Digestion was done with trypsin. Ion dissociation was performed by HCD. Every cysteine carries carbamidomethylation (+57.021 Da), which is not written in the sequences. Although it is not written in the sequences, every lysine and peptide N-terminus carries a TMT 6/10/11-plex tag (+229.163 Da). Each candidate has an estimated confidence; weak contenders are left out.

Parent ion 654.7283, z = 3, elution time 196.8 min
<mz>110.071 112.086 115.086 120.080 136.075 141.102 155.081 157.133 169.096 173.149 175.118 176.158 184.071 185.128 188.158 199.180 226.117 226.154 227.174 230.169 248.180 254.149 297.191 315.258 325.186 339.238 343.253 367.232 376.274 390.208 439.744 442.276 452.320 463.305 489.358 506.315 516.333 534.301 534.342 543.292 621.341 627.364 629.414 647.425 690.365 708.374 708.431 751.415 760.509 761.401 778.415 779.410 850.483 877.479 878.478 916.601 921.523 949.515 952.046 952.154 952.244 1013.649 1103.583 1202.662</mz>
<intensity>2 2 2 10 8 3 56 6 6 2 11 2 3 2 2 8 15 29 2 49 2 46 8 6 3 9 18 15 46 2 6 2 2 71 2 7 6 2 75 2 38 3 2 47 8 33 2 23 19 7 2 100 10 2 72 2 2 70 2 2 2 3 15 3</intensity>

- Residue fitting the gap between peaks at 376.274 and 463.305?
  That is a gap of 87.031, so it matches serine (S) (residue mass 87.032).

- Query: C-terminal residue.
  K, that is, lysine.

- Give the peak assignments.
  779.410 b5 | 534.342 y3 | 878.478 b6 | 463.305 y2 | 949.515 b7 | 155.081 PG internal | 230.169 tag ion | 647.425 y4 | 254.149 PGV internal | 376.274 y1 | 621.341 b3 | 708.374 b4 | 751.415 a5 | 760.509 y5 | 343.253 b1 | 1103.583 b9 | 367.232 PGVL internal | 226.117 APG internal | 850.483 a6 | 690.365 b4-H2O | 136.075 imm Y | 199.180 LL-CO internal | 506.315 b2 | 761.401 b5-H2O | 315.258 a1 | 169.096 AP internal | 157.133 LA-CO internal | 516.333 y3-H2O | 141.102 AP-CO internal | 1013.649 y8 | 325.186 VAPG internal | 1202.662 b10 | 227.174 LL internal | 629.414 y4-H2O | 916.601 y7 | 185.128 LA internal | 921.523 a7

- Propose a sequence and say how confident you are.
  LYDSAVAPGVLLASK (0.99)

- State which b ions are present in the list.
  b1, b2, b3, b4, b5, b6, b7, b9 and b10.